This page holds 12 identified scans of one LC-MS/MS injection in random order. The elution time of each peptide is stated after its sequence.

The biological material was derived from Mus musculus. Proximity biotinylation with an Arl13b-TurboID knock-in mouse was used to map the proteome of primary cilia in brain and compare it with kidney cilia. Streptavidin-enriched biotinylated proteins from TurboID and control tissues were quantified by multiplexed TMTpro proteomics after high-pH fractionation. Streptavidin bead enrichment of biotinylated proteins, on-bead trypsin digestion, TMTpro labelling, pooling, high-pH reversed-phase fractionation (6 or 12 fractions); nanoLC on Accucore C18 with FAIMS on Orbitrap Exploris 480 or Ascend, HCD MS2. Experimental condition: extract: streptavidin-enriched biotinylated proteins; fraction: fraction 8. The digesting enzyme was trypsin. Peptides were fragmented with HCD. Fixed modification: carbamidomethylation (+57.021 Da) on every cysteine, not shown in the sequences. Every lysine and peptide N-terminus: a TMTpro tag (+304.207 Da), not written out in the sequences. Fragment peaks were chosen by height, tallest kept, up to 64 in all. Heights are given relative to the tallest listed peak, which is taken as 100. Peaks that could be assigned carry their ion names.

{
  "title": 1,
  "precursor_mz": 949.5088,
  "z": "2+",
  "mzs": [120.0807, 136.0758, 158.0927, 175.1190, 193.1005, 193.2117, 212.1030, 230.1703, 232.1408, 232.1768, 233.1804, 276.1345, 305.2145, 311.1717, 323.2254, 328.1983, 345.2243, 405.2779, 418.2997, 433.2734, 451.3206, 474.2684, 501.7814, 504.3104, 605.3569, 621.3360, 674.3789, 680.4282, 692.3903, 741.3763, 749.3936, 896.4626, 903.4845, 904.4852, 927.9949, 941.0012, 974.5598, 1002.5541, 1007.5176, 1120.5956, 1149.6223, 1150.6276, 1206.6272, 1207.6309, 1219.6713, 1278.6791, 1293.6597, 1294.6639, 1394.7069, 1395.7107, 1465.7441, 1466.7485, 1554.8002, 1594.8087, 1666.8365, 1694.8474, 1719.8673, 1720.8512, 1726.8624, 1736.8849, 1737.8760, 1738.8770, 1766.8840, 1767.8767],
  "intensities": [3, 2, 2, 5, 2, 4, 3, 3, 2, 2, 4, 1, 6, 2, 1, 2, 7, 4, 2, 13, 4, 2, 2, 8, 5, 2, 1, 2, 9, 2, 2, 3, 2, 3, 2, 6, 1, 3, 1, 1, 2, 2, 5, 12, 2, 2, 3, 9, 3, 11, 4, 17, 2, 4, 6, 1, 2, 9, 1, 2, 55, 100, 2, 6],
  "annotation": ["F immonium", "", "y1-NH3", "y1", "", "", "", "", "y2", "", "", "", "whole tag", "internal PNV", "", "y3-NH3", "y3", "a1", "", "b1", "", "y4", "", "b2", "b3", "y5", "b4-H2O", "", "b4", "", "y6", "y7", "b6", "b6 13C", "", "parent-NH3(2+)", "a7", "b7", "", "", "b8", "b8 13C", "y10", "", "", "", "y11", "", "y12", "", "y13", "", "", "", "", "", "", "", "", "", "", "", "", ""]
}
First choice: QATSPNVFQFELGR
How sure: secure, 99%
tR = 70.5 min

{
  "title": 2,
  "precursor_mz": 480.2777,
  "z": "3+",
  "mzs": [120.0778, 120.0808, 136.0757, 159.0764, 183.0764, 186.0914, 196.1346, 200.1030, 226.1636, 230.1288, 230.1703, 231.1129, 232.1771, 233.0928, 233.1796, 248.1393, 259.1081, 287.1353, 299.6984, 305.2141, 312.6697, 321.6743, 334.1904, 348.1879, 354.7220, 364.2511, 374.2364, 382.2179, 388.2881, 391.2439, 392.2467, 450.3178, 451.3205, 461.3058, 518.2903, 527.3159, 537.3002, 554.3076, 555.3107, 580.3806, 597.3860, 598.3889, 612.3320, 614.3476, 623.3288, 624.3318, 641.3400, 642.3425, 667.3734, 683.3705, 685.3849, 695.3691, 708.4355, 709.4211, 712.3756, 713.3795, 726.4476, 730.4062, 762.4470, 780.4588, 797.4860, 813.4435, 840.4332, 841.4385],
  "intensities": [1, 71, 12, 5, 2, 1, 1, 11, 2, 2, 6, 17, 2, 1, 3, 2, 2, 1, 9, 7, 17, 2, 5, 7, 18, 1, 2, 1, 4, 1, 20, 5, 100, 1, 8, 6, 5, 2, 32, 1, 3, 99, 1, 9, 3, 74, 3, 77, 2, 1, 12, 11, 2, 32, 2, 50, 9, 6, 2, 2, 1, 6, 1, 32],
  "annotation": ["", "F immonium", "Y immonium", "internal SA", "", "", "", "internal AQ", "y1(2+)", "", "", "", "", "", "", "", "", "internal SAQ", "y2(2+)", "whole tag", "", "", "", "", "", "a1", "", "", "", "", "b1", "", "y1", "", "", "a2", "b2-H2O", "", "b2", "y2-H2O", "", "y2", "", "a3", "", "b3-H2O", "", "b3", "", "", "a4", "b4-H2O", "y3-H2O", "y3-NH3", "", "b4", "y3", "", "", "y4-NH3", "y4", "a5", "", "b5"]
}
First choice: SYSAQFK
How sure: secure, 99%
tR = 37.7 min

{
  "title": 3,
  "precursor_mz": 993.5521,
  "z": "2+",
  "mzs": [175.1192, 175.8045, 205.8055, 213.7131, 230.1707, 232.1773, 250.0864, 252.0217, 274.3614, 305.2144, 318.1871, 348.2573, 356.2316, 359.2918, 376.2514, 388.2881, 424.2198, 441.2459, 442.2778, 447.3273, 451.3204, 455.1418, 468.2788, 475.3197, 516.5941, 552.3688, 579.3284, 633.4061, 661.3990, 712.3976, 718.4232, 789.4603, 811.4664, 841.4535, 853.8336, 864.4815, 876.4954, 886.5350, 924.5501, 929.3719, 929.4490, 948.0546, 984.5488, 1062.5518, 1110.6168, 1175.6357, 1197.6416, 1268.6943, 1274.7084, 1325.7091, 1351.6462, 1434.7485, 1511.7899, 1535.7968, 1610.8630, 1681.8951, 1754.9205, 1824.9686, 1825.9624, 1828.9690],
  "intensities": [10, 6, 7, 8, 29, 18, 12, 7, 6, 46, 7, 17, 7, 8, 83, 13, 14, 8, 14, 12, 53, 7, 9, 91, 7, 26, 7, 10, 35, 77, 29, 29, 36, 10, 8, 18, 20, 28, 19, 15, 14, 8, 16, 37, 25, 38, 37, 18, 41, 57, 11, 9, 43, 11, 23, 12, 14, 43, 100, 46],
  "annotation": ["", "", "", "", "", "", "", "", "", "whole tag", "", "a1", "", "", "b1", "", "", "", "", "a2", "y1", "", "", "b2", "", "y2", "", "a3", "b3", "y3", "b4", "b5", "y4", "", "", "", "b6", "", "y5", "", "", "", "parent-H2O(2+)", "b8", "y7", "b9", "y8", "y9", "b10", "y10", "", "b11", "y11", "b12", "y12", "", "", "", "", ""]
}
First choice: AVWGASGELVCTK
How sure: secure, 99%
tR = 66.5 min

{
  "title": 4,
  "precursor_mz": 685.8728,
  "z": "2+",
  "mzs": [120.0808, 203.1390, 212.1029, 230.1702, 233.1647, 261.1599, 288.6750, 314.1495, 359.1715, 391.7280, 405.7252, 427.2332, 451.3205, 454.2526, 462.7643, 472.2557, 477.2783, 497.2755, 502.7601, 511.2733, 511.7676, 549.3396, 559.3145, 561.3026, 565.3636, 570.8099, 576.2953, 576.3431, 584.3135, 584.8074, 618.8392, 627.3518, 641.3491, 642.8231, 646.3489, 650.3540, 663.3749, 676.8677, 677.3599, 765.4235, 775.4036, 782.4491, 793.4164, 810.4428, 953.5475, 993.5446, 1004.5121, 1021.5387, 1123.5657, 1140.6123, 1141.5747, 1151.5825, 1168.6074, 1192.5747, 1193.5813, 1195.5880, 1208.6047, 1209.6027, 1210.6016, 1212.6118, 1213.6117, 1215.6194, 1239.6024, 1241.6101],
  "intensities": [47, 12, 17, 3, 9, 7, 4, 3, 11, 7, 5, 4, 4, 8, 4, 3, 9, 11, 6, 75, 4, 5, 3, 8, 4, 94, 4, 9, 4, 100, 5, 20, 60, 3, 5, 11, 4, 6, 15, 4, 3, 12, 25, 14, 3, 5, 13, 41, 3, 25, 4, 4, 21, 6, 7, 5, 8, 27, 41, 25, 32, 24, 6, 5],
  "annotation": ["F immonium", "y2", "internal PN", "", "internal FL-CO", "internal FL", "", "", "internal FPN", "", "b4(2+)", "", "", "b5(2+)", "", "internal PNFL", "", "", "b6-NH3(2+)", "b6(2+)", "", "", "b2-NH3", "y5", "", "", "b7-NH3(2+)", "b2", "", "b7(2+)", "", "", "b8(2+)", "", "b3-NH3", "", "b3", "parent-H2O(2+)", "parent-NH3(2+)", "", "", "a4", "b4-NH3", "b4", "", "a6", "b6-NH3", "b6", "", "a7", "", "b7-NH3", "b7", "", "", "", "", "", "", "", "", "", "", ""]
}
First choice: RDSFPNFLA
How sure: secure, 99%
tR = 69.2 min

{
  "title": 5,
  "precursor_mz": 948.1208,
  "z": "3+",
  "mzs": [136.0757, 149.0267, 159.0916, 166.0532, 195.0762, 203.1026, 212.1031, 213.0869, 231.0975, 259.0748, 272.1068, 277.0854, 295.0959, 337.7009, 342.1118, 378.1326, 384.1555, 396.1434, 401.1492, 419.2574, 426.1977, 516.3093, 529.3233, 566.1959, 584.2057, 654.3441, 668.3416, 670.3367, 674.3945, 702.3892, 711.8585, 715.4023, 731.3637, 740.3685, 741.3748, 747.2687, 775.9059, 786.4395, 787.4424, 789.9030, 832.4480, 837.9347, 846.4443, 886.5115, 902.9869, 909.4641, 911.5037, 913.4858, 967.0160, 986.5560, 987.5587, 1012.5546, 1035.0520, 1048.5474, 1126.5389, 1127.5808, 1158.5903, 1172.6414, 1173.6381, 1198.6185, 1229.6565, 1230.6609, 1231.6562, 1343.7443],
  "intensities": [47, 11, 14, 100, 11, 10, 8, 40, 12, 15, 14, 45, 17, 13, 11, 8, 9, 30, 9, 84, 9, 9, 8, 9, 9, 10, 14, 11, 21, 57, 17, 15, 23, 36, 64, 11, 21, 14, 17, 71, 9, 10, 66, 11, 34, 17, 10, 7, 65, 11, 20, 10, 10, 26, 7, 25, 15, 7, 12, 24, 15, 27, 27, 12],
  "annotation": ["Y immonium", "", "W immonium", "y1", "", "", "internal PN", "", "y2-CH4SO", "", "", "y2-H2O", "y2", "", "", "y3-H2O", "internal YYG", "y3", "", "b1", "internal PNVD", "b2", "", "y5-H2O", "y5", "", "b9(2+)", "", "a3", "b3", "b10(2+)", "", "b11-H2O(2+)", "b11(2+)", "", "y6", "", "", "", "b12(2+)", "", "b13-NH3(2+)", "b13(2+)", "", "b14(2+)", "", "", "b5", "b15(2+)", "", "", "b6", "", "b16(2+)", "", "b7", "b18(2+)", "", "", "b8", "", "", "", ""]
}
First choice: NPWPNVDAHSGVLLQYYGMTEM(ox)
How sure: secure, 99%
tR = 77.5 min

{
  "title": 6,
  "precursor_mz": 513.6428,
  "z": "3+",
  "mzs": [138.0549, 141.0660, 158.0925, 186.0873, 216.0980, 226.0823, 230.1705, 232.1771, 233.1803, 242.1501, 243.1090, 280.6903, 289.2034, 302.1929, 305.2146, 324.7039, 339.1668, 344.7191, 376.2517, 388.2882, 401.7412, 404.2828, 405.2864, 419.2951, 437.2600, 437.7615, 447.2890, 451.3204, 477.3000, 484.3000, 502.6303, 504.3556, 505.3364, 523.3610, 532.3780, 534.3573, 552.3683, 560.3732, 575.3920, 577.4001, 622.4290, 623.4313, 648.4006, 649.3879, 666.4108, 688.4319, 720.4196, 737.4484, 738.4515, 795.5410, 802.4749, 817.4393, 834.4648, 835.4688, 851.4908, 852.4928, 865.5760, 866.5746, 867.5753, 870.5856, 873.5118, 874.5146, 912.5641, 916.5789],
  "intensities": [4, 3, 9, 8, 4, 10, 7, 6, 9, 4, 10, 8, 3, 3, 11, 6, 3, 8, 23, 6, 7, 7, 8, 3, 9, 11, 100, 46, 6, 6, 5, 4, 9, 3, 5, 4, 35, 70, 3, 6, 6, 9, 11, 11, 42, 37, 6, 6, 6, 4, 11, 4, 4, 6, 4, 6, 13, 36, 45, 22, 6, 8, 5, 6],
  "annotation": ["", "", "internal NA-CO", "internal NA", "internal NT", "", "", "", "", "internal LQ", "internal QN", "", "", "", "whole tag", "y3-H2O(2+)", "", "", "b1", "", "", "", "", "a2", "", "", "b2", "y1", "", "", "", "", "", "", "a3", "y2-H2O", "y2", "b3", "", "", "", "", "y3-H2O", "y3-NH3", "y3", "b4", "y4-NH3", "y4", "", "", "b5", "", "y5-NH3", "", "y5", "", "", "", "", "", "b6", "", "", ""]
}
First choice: AALQNANTK
How sure: secure, 99%
tR = 23.0 min

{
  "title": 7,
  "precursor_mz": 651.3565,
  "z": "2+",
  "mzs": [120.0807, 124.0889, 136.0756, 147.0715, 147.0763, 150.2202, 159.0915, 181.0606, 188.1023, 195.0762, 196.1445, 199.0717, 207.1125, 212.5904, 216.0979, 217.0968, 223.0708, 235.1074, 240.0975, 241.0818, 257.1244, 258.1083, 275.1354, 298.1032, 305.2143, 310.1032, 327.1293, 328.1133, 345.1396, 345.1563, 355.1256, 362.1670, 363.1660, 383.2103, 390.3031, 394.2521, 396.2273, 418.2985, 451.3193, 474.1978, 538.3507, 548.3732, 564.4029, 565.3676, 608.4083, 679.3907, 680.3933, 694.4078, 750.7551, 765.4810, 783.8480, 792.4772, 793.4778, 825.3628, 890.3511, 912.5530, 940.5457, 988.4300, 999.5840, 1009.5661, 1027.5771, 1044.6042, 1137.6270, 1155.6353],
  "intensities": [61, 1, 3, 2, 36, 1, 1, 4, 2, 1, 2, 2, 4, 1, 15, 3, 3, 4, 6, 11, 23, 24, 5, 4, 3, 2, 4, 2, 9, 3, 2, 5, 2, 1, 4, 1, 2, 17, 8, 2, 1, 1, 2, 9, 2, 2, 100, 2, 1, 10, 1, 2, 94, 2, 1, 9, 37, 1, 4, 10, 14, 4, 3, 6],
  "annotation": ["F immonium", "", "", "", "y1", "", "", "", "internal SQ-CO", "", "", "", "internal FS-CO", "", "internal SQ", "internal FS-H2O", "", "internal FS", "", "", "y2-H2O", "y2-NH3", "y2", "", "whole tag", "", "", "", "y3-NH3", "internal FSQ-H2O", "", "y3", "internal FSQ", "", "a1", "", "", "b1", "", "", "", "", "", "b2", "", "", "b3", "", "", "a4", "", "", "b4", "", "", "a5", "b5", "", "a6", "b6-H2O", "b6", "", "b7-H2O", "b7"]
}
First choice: LFDIFSQQ
How sure: secure, 99%
tR = 82.1 min

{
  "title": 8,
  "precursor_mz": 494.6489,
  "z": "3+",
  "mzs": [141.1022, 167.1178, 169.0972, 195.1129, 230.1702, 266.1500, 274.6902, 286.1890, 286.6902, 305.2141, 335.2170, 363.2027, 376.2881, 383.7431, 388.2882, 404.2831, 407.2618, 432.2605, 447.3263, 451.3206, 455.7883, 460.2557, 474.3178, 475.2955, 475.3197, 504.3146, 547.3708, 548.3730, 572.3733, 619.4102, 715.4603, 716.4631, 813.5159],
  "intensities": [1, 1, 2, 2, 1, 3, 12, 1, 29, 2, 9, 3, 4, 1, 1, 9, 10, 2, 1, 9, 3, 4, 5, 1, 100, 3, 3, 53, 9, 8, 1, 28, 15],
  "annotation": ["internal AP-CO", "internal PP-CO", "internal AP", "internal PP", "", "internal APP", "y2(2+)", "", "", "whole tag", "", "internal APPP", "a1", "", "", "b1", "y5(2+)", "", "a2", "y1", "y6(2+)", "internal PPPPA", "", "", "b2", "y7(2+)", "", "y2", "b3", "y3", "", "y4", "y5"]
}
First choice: VAPPPPAPK
How sure: secure, 99%
tR = 38.2 min

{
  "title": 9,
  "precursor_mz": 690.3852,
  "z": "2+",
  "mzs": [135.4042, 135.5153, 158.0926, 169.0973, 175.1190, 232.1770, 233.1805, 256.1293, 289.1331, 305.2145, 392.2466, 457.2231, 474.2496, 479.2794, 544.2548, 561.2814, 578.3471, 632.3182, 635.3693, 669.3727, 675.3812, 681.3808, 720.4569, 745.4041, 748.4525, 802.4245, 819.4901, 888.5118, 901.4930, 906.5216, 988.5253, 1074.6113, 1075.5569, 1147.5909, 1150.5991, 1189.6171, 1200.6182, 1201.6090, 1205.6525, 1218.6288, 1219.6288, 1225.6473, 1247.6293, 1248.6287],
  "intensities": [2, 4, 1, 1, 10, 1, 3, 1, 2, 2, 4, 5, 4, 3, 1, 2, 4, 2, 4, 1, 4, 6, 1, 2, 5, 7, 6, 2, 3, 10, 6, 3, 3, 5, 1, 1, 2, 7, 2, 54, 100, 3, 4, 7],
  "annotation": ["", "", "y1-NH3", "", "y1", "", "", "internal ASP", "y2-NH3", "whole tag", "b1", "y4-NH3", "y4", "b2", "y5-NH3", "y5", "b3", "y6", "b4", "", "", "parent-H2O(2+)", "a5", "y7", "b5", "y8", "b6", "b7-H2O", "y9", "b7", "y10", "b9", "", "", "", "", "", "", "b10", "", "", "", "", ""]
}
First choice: SSVGLASPAMR
How sure: secure, 99%
tR = 36.1 min

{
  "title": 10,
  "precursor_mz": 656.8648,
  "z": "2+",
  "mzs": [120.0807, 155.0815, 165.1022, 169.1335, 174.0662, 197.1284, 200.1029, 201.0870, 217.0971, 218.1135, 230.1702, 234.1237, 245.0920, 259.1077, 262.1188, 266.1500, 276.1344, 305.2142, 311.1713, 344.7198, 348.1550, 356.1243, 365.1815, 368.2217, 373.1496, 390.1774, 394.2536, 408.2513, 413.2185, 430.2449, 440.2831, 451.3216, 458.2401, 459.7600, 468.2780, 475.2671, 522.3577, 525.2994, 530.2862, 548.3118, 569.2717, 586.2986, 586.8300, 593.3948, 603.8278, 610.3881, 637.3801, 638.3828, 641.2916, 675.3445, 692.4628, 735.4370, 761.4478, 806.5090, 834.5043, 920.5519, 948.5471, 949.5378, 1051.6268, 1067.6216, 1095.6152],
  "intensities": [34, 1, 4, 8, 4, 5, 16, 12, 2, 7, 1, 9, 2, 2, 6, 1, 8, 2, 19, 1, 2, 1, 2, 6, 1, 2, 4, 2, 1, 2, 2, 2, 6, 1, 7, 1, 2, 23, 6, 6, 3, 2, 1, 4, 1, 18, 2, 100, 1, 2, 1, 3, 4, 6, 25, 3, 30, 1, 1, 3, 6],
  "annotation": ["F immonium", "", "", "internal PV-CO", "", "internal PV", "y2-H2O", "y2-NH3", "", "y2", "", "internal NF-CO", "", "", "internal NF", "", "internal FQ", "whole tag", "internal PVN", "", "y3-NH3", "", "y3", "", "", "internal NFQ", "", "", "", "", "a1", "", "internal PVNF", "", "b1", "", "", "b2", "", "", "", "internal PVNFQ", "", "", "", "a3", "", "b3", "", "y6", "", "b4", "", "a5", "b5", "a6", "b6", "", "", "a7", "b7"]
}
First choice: YGLPVNFQA
How sure: secure, 99%
tR = 73.2 min

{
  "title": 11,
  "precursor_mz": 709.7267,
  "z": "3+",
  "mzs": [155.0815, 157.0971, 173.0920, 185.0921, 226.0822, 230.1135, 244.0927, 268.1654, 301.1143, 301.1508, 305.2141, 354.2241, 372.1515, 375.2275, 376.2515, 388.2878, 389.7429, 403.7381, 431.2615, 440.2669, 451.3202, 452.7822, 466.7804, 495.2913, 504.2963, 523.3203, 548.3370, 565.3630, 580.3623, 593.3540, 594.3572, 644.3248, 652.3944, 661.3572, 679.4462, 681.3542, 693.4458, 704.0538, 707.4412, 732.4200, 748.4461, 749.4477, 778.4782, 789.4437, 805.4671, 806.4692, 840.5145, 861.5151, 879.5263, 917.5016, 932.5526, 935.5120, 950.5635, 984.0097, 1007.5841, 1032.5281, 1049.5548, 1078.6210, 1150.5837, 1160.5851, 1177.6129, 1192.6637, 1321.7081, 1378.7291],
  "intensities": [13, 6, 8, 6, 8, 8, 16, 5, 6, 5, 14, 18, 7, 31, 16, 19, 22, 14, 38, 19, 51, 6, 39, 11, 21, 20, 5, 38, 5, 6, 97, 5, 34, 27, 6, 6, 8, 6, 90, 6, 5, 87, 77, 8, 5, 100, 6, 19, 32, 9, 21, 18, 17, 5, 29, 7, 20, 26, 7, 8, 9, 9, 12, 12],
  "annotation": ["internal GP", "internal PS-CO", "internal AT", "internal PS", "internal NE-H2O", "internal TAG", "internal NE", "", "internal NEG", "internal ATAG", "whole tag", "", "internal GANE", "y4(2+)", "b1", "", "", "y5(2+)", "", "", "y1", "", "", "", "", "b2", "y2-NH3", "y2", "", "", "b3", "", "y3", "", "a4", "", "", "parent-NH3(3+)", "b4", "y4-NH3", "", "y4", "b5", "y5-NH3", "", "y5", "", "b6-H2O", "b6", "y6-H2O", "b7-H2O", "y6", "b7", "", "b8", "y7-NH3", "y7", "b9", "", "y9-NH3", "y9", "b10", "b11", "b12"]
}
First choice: AFAIATAGANEGPSNK
How sure: secure, 99%
tR = 55.1 min

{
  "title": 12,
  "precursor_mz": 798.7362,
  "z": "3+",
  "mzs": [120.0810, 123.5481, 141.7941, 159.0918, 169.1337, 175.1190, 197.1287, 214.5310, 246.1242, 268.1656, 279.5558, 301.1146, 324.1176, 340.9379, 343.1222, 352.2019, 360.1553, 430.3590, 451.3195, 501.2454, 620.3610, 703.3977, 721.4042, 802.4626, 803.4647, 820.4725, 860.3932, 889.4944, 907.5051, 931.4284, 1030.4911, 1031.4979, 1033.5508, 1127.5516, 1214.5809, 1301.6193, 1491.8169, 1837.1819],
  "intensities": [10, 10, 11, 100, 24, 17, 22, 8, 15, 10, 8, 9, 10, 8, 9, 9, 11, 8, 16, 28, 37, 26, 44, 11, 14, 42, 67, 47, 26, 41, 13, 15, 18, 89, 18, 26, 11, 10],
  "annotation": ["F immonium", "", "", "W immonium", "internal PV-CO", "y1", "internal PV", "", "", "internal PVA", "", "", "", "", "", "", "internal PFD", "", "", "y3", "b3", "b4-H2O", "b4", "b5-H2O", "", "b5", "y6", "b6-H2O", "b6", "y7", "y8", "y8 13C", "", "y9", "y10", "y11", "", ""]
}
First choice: DSLTVSWSSPVAPFDYYR
How sure: secure, 99%
tR = 78.6 min